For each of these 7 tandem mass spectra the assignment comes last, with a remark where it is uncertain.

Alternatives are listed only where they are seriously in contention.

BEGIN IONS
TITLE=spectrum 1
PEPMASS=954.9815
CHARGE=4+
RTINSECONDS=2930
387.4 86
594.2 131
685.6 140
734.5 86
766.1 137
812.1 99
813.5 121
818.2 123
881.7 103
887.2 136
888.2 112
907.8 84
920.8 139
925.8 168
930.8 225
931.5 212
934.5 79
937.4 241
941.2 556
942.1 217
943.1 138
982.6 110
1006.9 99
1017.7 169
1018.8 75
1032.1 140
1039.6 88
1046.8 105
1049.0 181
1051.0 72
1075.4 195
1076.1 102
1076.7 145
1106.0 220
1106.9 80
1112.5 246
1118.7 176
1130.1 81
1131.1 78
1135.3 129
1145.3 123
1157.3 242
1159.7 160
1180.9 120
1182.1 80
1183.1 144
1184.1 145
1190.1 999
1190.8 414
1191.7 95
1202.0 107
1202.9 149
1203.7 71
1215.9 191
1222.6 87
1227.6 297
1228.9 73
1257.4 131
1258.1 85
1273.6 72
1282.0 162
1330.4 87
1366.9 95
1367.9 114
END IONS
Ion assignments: y3 (387.4); y6 (685.6); y7 (813.5); y9 (1017.7); y10 (1180.9); y12 (1366.9); y17^2 (1006.9); y20^2 (1202.0); y30^3 (1190.1); y31^3 (1227.6); b5 (594.2); b9 (1046.8); b10 (1159.7); b13^2 (766.1); b18^2 (1106.0); y9 iso1 (1018.8); y10 iso1 (1182.1)
Matches:
1) HLVDEPQNLIKQN(deam)C(cam)DQFEKLGEYGFQNALIVR 0.40
2) HLVDEPQNLIKQNC(cam)DQ(deam)FEKLGEYGFQNALIVR 0.20
3) HLVDEPQNLIKQ(deam)NC(cam)DQFEKLGEYGFQNALIVR 0.20
4) HLVDEPQN(deam)LIKQNC(cam)DQFEKLGEYGFQNALIVR 0.05
The peaks do not settle the modification site.

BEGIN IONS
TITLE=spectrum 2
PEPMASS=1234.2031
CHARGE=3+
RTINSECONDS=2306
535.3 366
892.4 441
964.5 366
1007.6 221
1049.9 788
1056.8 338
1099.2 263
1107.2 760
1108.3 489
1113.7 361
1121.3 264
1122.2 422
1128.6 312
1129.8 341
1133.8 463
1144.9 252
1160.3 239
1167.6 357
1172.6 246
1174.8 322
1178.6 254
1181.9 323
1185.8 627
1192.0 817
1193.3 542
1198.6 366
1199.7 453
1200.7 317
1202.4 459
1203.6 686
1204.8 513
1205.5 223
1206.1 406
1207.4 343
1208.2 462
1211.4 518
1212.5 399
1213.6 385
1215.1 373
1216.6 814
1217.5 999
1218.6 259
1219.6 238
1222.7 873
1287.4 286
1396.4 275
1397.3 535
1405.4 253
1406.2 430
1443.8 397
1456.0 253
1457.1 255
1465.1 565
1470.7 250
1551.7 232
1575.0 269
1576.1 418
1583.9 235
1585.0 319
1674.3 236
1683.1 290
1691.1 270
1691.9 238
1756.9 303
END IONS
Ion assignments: no assignments
Matches: unknown

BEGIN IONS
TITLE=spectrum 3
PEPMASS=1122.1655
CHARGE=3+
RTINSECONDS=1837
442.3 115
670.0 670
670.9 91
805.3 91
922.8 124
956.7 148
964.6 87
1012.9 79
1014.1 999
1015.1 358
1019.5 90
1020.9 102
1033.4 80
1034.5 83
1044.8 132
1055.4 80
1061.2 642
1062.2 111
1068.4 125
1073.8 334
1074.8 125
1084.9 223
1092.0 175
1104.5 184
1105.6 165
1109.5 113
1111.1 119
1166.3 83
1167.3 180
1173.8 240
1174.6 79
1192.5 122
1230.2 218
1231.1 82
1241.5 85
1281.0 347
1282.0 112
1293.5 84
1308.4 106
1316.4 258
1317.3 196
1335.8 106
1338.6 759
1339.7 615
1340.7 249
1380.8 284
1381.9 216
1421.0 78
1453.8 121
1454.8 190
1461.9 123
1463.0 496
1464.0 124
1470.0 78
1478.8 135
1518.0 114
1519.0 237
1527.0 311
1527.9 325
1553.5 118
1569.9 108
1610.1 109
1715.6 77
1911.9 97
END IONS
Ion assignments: y8 (1033.4); y9 (1104.5); y10 (1241.5); y11 (1338.6); y11^2 (670.0); y12 (1453.8); y16^2 (964.6); y17^2 (1044.8); y19^2 (1173.8); y20^2 (1230.2); y21^2 (1281.0); y22^2 (1316.4); y23^2 (1380.8); y24^2 (1461.9); y25^2 (1527.0); y26^3 (1061.2); b4 (442.3); b7 (805.3); b9 (1019.5); b16 (1911.9); b16^2 (956.7); b17^2 (1014.1); b20^2 (1166.3); b25^2 (1478.8); b27^2 (1610.1); b27^3 (1073.8); y11 iso1 (1339.7)
Matches:
1) LAKEYEATLEEC(cam)C(cam)AKDDPHAC(pam)YSTVFDK 0.70

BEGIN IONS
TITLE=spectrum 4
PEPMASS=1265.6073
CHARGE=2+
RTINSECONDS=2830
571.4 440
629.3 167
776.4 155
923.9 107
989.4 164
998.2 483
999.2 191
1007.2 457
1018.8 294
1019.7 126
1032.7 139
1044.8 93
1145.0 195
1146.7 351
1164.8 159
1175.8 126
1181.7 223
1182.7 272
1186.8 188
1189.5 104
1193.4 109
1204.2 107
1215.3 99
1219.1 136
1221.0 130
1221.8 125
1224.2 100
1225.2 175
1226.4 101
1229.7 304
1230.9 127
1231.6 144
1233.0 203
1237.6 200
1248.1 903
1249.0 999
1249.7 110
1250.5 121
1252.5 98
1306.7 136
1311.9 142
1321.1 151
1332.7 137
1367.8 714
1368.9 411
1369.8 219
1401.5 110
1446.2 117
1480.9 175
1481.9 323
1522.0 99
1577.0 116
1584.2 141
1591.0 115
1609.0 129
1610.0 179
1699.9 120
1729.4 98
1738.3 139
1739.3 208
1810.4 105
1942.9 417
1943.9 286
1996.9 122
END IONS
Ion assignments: y5 (571.4); y9 (1018.8); y10 (1181.7); y12 (1367.8); y13 (1480.9); y14 (1609.0); y17^2 (1007.2); y10-NH3 (1164.8); y17-H2O^2 (998.2); b5-NH3 (629.3); b6-NH3 (776.4); b9-NH3 (1146.7); b11-NH3 (1332.7); b14-NH3 (1699.9); b16-NH3 (1942.9); y9 iso1 (1019.7); y12 iso1 (1368.9); b16-NH3 iso1 (1943.9)
Matches:
1) QNC(cam)DQFEKLGEYGFQN(deam)ALIVR 0.85
2) QNC(cam)DQFEKLGEYGFQ(deam)NALIVR 0.05
The peaks do not settle the modification site.
Order not fixed by the main ion series: Q1-D4, Q5-E7, G10-E11, G13-N16, A17-R21

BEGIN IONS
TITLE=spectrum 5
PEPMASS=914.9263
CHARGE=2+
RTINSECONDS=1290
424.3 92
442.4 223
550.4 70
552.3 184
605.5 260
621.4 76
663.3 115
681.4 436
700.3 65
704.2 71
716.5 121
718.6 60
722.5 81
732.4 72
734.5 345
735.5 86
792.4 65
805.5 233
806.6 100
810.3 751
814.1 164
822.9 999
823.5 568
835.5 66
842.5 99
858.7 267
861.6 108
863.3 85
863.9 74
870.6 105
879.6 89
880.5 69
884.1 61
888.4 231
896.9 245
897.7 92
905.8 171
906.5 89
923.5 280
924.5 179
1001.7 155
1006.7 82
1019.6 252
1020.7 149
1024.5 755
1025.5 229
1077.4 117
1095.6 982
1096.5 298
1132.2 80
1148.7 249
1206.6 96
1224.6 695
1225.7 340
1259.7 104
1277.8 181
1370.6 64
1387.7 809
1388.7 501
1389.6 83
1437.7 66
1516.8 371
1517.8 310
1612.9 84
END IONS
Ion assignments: y4 (552.3); y5 (681.4); y6 (810.3); y7 (923.5); y8 (1024.5); y9 (1095.6); y10 (1224.6); y11 (1387.7); y12 (1516.8); y13^2 (822.9); y14^2 (858.7); b4 (442.4); b5 (605.5); b6 (734.5); b7 (805.5); b9 (1019.6); b10 (1148.7); b11 (1277.8); b12 (1437.7); y5-H2O (663.3); y6-H2O (792.4); y10-H2O (1206.6); y11-NH3 (1370.6); y13-H2O^2 (814.1); b4-H2O (424.3); b6-H2O (716.5); b9-H2O (1001.7); b11-H2O (1259.7); prec-H2O^2 (905.8); b6 iso1 (735.5); b7 iso1 (806.6); y7 iso1 (924.5); b9 iso1 (1020.7); y8 iso1 (1025.5); y9 iso1 (1096.5); y10 iso1 (1225.7); y11 iso1 (1388.7); y12 iso1 (1517.8)
Matches:
1) LAKEYEATLEEC(cam)C(pam)AK 0.75

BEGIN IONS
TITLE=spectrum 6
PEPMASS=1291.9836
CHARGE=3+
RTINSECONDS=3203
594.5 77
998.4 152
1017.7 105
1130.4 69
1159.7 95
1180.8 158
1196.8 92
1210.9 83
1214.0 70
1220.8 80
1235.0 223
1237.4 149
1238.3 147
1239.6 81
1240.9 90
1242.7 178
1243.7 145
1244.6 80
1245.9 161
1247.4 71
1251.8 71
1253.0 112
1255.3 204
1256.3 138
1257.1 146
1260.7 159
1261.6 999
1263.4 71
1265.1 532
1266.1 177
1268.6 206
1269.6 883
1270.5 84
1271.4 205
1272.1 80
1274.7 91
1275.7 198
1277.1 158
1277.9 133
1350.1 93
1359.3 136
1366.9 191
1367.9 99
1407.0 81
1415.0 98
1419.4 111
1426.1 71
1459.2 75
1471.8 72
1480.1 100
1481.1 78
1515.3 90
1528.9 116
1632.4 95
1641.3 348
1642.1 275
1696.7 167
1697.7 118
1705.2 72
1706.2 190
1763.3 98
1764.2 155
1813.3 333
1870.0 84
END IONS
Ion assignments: y9 (1017.7); y10 (1180.8); y12 (1366.9); y21^2 (1265.1); y23^2 (1415.0); y27^2 (1641.3); y28^2 (1705.2); y29^2 (1763.3); b5 (594.5); b10 (1159.7); y12 iso1 (1367.9)
Matches:
1) HLVDEPQNLIK(cm)QNC(cam)DQFEKLGEYGFQNALIVR 0.30
2) HLVDEPQNLIKQNC(cam)DQFEK(cm)LGEYGFQNALIVR 0.10
The peaks do not settle the modification site.

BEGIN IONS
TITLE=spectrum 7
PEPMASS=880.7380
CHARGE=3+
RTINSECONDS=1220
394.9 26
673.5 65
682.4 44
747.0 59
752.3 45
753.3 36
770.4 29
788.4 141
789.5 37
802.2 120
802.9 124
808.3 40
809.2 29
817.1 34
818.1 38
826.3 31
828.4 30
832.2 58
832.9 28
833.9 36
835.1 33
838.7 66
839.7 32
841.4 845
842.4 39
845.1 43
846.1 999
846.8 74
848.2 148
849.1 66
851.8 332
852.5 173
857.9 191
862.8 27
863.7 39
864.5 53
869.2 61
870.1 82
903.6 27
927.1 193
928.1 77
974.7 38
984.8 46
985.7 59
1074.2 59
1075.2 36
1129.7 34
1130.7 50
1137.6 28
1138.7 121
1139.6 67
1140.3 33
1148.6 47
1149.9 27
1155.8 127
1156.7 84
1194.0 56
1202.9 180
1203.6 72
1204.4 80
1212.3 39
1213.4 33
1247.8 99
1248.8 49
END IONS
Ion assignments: no assignments
Matches: no peptide assigned

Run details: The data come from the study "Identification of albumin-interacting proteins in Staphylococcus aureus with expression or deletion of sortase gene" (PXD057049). Species sampled: Staphylococcus aureus. Recorded for this sample: genotype: srtA deletion; treatment: albumin bait; extract: albumin pull-down. Digestion enzyme: trypsin. Setup: LTQ Orbitrap Elite, CID. Expect fragment mass errors of up to 0.5 m/z.